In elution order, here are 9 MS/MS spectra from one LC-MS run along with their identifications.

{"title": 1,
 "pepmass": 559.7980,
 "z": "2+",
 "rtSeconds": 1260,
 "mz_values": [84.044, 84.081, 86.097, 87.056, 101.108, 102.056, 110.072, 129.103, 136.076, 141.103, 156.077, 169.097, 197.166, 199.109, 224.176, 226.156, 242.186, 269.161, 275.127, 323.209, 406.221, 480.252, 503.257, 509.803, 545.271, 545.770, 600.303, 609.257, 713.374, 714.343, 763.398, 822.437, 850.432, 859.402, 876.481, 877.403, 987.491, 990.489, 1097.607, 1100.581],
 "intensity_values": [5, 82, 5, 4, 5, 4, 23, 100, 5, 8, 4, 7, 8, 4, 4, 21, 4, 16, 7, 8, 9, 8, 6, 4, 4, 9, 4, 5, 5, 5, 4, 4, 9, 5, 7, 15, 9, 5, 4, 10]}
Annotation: Imm-K-NH3 at 84.081, Imm-L/I at 86.097, Imm-N at 87.056, a1 at 101.108, Imm-H at 110.072, Imm-Y at 136.076, b2-H2O at 224.176, b2 at 242.186, y2 at 269.161, y3 at 406.221, y5 at 600.303, b6 at 713.374, y6 at 714.343, a7 at 822.437, b7 at 850.432, y7 at 877.403, b8 at 987.491, y8 at 990.489
Candidate peptides:
* KLYNGHHHL [99%]

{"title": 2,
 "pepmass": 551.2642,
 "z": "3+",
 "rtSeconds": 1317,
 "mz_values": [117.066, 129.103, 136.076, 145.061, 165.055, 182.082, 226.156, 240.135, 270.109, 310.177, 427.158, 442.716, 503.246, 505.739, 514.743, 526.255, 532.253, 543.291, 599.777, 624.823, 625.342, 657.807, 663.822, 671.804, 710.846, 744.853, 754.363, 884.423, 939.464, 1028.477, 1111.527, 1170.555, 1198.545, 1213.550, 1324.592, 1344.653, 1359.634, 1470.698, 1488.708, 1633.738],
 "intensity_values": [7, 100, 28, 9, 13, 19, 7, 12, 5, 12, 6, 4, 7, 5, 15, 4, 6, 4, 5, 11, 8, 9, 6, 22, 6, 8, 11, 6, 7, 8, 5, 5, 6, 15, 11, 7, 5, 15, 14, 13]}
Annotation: a2 at 117.066, Imm-Y at 136.076, b2 at 145.061, y1 at 182.082, int PGD at 270.109, y2 at 310.177, y14+++ at 503.246, b11-H2O++ at 505.739, b11++ at 514.743, y15+++ at 532.253, y11++ at 624.823, b14++ at 671.804, y13++ at 710.846, y14++ at 754.363, b11 at 1028.477, b13 at 1213.550, b14-H2O at 1324.592, b15 at 1470.698
Candidate peptides:
* GSSGDKRAPGDQGEKY [90%]

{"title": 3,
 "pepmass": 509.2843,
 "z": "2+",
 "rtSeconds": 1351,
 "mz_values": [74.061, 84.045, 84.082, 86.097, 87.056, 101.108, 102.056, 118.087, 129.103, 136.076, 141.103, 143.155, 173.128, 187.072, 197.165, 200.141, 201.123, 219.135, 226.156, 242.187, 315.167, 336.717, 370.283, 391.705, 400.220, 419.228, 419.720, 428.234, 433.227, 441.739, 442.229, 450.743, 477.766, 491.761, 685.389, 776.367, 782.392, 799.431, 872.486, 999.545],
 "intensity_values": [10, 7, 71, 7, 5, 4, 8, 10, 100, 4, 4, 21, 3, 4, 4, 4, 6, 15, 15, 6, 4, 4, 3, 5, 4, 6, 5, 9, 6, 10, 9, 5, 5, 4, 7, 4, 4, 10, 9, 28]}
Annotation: Imm-T at 74.061, Imm-E-H2O at 84.045, Imm-K-NH3 at 84.082, Imm-L/I at 86.097, Imm-N at 87.056, a1 at 101.108, Imm-E at 102.056, y1 at 118.087, y2-H2O at 201.123, y2 at 219.135, b2 at 242.187, y3-H2O at 315.167, b3 at 370.283, b7-NH3++ at 391.705, b7++ at 400.220, b8-H2O++ at 441.739, b8-NH3++ at 442.229, b8++ at 450.743, b6 at 685.389, b7 at 799.431
Candidate peptides:
* KLKGEENTV [99%]

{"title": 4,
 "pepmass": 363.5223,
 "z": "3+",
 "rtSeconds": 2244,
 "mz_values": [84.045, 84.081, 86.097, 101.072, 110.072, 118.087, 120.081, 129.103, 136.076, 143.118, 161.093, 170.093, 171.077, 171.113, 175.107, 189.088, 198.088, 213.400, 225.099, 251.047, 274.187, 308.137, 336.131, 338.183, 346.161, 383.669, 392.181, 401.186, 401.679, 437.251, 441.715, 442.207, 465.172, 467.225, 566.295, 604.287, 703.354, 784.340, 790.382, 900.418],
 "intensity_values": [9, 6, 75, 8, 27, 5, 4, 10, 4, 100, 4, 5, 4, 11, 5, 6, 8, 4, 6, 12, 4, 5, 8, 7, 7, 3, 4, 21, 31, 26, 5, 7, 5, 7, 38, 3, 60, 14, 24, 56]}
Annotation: Imm-E-H2O at 84.045, Imm-L/I at 86.097, Imm-Q at 101.072, Imm-H at 110.072, y1 at 118.087, Imm-Y at 136.076, a2 at 143.118, b2 at 171.113, int SH at 225.099, y2 at 274.187, y3 at 437.251, y4 at 566.295, y5 at 703.354, y6 at 790.382
Candidate peptides:
* GLQSHEYRV [99%]

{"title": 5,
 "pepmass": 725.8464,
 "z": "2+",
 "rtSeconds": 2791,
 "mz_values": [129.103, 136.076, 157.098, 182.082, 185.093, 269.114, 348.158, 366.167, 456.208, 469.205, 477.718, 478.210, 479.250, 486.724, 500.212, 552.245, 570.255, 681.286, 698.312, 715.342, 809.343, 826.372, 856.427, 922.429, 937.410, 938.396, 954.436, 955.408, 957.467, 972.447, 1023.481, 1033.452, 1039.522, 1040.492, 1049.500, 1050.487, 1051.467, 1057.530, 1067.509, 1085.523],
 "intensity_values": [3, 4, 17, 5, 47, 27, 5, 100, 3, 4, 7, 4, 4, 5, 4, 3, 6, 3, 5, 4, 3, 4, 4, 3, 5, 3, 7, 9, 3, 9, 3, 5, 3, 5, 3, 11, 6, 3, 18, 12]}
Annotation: Imm-Y at 136.076, int PS-CO at 157.098, y1 at 182.082, int PS at 185.093, y2 at 269.114, y3-H2O at 348.158, y3 at 366.167, b4-NH3 at 456.208, b8-H2O++ at 477.718, b8-NH3++ at 478.210, y4 at 479.250, b8++ at 486.724, int NQQE at 500.212, b5-NH3 at 570.255, b6-NH3 at 698.312, b6 at 715.342, b7-NH3 at 826.372, b8-H2O at 954.436, b8-NH3 at 955.408, b8 at 972.447, a9 at 1057.530, b9-H2O at 1067.509, b9 at 1085.523
Candidate peptides:
* QTDKNQQEIPSY [90%]

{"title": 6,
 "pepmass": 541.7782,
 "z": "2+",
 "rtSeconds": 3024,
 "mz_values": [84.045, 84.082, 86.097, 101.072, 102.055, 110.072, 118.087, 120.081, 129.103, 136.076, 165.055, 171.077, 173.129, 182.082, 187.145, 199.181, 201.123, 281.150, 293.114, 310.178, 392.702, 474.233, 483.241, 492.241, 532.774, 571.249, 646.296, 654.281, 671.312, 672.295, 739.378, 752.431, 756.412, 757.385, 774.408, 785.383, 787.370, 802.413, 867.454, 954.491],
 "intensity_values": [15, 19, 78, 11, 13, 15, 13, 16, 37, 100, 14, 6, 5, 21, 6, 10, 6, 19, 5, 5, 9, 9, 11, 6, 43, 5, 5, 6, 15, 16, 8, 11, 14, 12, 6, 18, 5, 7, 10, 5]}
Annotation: Imm-Q-NH3 at 84.045, Imm-L/I at 86.097, a1 at 101.072, y1 at 118.087, Imm-Y at 136.076, y2 at 281.150, b7-H2O++ at 392.702, b8-H2O++ at 474.233, b8++ at 483.241, parent-H2O++ at 532.774, b5-NH3 at 571.249, b6-H2O at 671.312, b6-NH3 at 672.295, y6 at 752.431, a7 at 774.408, b7-NH3 at 785.383, b7 at 802.413, y7 at 867.454, y8 at 954.491
Candidate peptides:
* QSDTRTIYV [99%]

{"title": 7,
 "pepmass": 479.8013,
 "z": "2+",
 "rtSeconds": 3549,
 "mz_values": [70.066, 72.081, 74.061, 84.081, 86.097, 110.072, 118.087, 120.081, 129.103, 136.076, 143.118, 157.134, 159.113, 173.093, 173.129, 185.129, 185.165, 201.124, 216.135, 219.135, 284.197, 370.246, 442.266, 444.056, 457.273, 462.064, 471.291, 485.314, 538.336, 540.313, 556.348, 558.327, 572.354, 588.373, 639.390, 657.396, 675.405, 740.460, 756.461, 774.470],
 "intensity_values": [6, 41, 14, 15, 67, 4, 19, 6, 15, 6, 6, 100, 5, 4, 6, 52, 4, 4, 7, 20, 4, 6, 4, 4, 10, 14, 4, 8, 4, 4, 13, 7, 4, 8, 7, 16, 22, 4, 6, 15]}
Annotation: Imm-V at 72.081, Imm-T at 74.061, Imm-K-NH3 at 84.081, Imm-L/I at 86.097, y1 at 118.087, a2 at 157.134, int AT at 173.093, b2 at 185.129, y2-H2O at 201.124, int SK at 216.135, y2 at 219.135, b3 at 284.197, int KGLA at 370.246, y5-H2O at 442.266, parent-NH3++ at 471.291, b6-H2O at 538.336, b6 at 556.348, y6 at 588.373, y7-H2O at 657.396, y7 at 675.405, y8-H2O at 756.461, y8 at 774.470
Candidate peptides:
* ALVSKGLATV [99%]

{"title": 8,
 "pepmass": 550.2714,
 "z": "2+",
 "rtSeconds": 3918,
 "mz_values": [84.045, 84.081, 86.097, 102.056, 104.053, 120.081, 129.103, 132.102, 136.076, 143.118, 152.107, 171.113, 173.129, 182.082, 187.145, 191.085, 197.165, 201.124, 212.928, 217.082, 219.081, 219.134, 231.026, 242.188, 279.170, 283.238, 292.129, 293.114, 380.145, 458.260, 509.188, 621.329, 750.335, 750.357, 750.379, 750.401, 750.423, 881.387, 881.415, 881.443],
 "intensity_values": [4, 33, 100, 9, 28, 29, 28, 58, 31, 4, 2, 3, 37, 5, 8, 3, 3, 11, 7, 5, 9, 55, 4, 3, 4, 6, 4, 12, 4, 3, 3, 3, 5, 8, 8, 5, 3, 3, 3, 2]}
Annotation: Imm-E-H2O at 84.045, Imm-K-NH3 at 84.081, Imm-L/I at 86.097, Imm-E at 102.056, Imm-M at 104.053, y1 at 132.102, Imm-Y at 136.076, int MS-CO at 191.085, y2-H2O at 201.124, int SE at 217.082, int MS at 219.081, y2 at 219.134, b2 at 242.188, int EY at 293.114, int SEY at 380.145, b4 at 458.260, int SEYE at 509.188, b5 at 621.329, b6 at 750.357, b7 at 881.415
Candidate peptides:
* KLSEYEMSI [99%]

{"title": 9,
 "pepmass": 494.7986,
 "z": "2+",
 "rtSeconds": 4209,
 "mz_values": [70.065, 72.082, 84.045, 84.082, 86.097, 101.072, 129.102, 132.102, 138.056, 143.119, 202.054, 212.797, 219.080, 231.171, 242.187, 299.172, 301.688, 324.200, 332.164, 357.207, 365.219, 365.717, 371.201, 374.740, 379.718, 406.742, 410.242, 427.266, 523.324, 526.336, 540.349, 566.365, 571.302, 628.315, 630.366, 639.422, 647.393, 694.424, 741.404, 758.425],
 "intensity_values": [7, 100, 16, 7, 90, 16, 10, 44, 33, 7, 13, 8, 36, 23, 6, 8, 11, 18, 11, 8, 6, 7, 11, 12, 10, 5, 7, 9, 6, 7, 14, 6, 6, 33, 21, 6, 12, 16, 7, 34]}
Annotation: Imm-V at 72.082, Imm-Q-NH3 at 84.045, Imm-K-NH3 at 84.082, Imm-L/I at 86.097, Imm-Q at 101.072, y1 at 132.102, b2 at 219.080, y2 at 231.171, int IK at 242.187, int GLQ at 299.172, b3 at 332.164, b7-NH3++ at 371.201, b7++ at 379.718, int KGLQ at 427.266, b6-CH4SO at 566.365, b6 at 630.366, b7-CH4SO at 694.424, b7-NH3 at 741.404, b7 at 758.425
Candidate peptides:
* AM(ox)IKGLQVL [99%]

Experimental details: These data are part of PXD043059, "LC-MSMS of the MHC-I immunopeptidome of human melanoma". Biological source: Homo sapiens. Sample details: extract: MHC class I immunoprecipitated peptides. Enzyme: none (no digestion step). Run on orbitrap.